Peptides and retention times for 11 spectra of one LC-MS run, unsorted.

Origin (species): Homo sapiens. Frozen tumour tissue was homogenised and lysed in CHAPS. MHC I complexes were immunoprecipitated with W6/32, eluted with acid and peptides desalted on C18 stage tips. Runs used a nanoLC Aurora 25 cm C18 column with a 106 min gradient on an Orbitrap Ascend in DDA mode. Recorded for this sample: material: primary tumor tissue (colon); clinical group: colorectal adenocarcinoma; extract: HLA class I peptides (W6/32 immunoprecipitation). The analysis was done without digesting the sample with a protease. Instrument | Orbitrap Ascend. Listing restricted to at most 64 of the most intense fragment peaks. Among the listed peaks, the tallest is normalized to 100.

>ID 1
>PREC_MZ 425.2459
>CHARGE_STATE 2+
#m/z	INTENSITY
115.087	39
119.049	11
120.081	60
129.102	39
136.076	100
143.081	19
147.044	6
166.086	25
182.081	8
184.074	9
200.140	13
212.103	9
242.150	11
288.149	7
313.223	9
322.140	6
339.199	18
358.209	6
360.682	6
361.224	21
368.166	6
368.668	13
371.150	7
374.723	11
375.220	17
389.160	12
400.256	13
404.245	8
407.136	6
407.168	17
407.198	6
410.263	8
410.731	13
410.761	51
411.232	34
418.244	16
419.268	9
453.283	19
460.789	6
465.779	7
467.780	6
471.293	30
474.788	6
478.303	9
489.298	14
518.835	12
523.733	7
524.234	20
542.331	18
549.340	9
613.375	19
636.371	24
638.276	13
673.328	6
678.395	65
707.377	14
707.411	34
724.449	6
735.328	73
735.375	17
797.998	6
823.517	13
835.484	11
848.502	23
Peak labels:
166.09  y1 +F
478.30  y4 +KLA
549.34  y5 +A
636.37  y6 +S
707.41  y7 +A
143.08  b2 +AA
115.09  a2
313.22  internal-AKL
358.21  internal-ASAK
400.26  internal-SAKL
120.08  immonium F
Likeliest peptide: AAASAKLAF
Match probability: 99%
RT (min): 56.1

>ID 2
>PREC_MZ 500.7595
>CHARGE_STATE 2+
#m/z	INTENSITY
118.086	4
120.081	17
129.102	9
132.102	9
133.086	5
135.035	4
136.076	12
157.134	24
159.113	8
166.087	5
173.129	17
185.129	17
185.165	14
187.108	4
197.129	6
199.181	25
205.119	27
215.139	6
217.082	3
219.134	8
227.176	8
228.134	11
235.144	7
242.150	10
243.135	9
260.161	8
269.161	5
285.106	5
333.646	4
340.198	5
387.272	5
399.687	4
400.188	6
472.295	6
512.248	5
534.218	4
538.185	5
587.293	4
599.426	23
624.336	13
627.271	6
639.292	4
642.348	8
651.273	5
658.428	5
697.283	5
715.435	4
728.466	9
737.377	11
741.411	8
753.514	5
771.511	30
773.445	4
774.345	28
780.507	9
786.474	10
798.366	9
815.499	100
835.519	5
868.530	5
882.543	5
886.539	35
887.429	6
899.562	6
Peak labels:
132.10  y1 +L
269.16  y2 +H
340.20  y3 +A
512.25  y5 +GD
627.27  y6 +D
774.35  y7 +F
887.43  y8 +L
227.18  b2 +LL
199.18  a2
120.08  immonium F
Likeliest peptide: LLFDGDAHL
Match probability: 99%
Probably mixed in: LASEVLRVL (2+, m/z 500.31): b2 185.13, y3 387.27, y5 599.43, y6 728.47, y7 815.50, b8 868.53, y8 886.54
RT (min): 89.1

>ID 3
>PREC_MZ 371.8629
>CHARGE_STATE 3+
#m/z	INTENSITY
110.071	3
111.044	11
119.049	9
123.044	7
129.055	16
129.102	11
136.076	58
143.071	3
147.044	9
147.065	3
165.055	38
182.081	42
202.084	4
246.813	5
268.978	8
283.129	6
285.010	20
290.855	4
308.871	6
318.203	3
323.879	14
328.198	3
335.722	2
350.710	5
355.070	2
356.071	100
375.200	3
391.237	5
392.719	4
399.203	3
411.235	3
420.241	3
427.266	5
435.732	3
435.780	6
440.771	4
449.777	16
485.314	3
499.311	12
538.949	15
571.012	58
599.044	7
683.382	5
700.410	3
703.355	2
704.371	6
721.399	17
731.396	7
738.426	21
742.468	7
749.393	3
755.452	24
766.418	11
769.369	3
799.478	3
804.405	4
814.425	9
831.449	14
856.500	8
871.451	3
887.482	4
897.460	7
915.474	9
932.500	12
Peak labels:
182.08  y1 +Y
283.13  y2 +T
129.10  b2^2+ +KK
700.41  b6
350.71  b6^2+
831.45  b7 +M
932.50  b8 +T
683.38  b6-NH3
814.43  b7-NH3
915.47  b8-NH3
136.08  immonium Y
Likeliest peptide: KKKNSNMTY
Match probability: 99%
RT (min): 12.6

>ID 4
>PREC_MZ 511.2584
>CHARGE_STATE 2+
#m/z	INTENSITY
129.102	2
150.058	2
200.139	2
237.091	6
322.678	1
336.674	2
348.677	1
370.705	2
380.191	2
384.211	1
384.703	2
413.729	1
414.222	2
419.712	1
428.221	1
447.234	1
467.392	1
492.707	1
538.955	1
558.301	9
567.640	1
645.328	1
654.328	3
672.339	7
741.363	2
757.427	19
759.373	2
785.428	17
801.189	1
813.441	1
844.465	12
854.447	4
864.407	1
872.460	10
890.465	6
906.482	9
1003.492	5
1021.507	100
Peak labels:
150.06  y1 +M
237.09  y2 +S
906.48  y8
558.30  b5
672.34  b6 +N
336.67  b6^2+
785.43  b7 +I
872.46  b8 +S
654.33  b6-H2O
384.21  b7-H2O^2+
384.70  b7-NH3^2+
854.45  b8-H2O
428.22  b8-NH3^2+
757.43  a7
844.47  a8
1021.51  parent
Likeliest peptide: DRASKNISM
Match probability: 99%
RT (min): 23.5

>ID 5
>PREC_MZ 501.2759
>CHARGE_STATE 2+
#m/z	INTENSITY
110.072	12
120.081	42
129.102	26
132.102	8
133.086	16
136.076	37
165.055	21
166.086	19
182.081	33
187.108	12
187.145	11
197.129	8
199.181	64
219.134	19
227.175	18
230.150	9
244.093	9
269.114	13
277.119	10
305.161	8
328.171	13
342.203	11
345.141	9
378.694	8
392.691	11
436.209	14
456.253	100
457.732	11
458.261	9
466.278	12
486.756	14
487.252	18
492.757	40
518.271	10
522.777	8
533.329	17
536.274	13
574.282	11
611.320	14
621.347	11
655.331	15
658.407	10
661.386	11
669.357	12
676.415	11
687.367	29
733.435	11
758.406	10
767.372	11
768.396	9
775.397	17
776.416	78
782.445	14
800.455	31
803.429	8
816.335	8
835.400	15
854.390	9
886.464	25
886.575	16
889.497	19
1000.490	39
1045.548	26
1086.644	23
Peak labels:
182.08  y1 +Y
269.11  y2 +S
536.27  y5 +PLG
466.28  b4
676.42  b6 +PL
733.44  b7 +G
658.41  b6-H2O
492.76  parent-NH3^2+
110.07  immonium H
136.08  immonium Y
Likeliest peptide: KHSLPLGSY
Match probability: 99%
RT (min): 47.7

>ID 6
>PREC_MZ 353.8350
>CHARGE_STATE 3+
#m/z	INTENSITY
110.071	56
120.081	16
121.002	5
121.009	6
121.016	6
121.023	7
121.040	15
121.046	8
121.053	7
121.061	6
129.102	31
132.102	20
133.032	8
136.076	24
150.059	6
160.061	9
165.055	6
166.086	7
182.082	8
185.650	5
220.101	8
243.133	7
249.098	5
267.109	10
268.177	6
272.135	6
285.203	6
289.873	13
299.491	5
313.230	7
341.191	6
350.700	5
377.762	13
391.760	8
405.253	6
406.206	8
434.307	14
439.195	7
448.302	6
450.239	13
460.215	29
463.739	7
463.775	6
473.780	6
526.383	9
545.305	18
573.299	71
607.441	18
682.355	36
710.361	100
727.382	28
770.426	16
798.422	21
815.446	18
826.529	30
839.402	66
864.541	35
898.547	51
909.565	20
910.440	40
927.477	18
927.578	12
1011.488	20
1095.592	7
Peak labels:
150.06  y1 +M
272.14  b2 +DR
460.22  b4 +TS
573.30  b5 +I
710.36  b6 +H
839.40  b7 +E
910.44  b8 +A
545.31  a5
110.07  immonium H
Likeliest peptide: DRTSIHEAM
Match probability: 99%
RT (min): 28.3

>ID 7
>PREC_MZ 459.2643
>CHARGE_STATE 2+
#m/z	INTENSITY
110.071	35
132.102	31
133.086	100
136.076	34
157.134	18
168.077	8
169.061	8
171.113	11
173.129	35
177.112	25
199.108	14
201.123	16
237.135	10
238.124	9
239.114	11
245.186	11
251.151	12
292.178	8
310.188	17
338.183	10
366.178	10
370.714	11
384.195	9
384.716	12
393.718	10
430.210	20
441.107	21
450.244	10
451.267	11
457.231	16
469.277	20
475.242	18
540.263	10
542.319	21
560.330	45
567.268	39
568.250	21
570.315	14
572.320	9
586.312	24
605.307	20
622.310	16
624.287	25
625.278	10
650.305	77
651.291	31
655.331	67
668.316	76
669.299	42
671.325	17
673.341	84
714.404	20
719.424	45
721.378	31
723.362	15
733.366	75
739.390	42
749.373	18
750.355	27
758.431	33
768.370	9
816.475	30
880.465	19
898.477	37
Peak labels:
132.10  y1 +L
245.19  y2 +I
469.28  y4 +HS
719.42  y6 +HL
816.48  y7 +P
199.11  b2 +TP
586.31  b5 +HLH
673.34  b6 +S
393.72  b7^2+ +I
451.27  y4-H2O
655.33  b6-H2O
384.72  b7-H2O^2+
171.11  a2
338.18  internal-LHS
475.24  internal-HLHS
110.07  immonium H
Likeliest peptide: TPHLHSIL
Match probability: 99%
RT (min): 55.1

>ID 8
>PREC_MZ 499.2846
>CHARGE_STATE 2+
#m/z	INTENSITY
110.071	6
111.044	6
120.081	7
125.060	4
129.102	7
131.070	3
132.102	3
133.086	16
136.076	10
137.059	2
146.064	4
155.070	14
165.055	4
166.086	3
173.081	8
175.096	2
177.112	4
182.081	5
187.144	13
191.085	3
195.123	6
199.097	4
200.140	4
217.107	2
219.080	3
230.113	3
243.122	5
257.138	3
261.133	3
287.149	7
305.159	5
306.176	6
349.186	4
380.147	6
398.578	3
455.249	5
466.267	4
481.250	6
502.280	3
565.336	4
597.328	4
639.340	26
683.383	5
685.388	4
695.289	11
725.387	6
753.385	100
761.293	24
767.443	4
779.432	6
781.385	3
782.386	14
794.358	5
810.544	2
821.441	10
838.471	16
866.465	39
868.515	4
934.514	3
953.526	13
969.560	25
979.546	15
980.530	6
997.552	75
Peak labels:
132.10  y1 +L
502.28  b4
639.34  b5 +H
753.39  b6 +N
866.47  b7 +L
725.39  a6
838.47  a7
110.07  immonium H
Likeliest peptide: IRMTHNLL
Match probability: 95%
RT (min): 55.3

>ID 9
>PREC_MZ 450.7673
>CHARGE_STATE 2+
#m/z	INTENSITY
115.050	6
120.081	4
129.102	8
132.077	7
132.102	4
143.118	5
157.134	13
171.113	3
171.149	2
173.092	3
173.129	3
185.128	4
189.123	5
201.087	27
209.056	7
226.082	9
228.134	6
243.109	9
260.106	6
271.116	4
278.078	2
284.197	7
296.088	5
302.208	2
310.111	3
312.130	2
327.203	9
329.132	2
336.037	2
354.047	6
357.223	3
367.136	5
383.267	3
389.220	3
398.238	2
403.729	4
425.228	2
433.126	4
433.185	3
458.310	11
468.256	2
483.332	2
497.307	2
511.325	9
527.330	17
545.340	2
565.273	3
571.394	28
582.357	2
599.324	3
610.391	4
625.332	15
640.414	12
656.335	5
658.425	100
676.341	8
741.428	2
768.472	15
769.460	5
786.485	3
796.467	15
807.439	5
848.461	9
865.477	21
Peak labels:
132.10  y1 +L
189.12  y2 +G
302.21  y3 +L
458.31  y4 +R
571.39  y5 +L
658.43  y6 +S
786.49  y7 +Q
243.11  b2 +NQ
599.32  b5 +SLR
171.11  y2-H2O
284.20  y3-H2O
640.41  y6-H2O
768.47  y7-H2O
769.46  y7-NH3
226.08  b2-NH3
312.13  b3-H2O
357.22  internal-SLR
Likeliest peptide: NQSLRLGL
Match probability: 99%
RT (min): 69.4

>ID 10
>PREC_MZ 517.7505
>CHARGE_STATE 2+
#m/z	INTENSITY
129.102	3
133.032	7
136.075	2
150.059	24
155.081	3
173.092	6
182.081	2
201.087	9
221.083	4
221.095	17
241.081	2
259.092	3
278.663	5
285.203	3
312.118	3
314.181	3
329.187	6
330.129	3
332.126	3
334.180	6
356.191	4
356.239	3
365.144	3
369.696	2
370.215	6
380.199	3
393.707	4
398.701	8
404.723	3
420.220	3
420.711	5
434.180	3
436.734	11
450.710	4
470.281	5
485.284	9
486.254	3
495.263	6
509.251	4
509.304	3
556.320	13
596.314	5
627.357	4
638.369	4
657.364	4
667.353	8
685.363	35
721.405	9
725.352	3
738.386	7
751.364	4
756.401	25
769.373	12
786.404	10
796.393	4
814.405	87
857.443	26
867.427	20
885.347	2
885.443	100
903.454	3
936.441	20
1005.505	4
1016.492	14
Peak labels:
150.06  y1 +M
221.10  y2 +A
285.20  b2 +RK
356.24  b3 +A
485.28  b4 +E
556.32  b5 +A
278.66  b5^2+
685.36  b6 +E
814.41  b7 +E
885.44  b8 +A
332.13  y3-H2O
667.35  b6-H2O
334.18  b6-H2O^2+
796.39  b7-H2O
398.70  b7-H2O^2+
867.43  b8-H2O
657.36  a6
857.44  a8
173.09  internal-AE-CO
201.09  internal-AE
241.08  internal-EE-H2O
259.09  internal-EE
312.12  internal-EAE-H2O
330.13  internal-EAE
Likeliest peptide: RKAEAEEAM
Match probability: 99%
RT (min): 15.1

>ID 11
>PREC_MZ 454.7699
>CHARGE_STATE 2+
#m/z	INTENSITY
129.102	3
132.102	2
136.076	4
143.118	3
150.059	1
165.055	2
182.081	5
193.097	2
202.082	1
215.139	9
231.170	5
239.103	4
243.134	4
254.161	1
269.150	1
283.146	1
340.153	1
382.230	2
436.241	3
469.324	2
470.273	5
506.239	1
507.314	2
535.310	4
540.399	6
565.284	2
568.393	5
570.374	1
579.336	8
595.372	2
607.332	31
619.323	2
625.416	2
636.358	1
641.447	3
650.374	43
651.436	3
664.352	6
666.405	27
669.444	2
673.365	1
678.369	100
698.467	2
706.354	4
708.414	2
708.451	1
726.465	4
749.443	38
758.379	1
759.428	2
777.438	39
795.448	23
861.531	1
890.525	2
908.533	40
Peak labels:
132.10  y1 +L
231.17  y2 +V
595.37  y5 +RHA
666.41  y6 +A
795.45  y7 +E
243.13  b2 +LE
470.27  b4 +AR
607.33  b5 +H
678.37  b6 +A
777.44  b7 +V
759.43  b7-H2O
215.14  a2
579.34  a5
650.37  a6
749.44  a7
908.53  parent
436.24  internal-ARHA
Likeliest peptide: LEARHAVL
Match probability: 98%
Probably mixed in: SNSIREAM (2+, m/z 454.22): y1 150.06, b2 202.08, y4 506.24, y5 619.32, y6 706.35, b7 758.38
RT (min): 32.7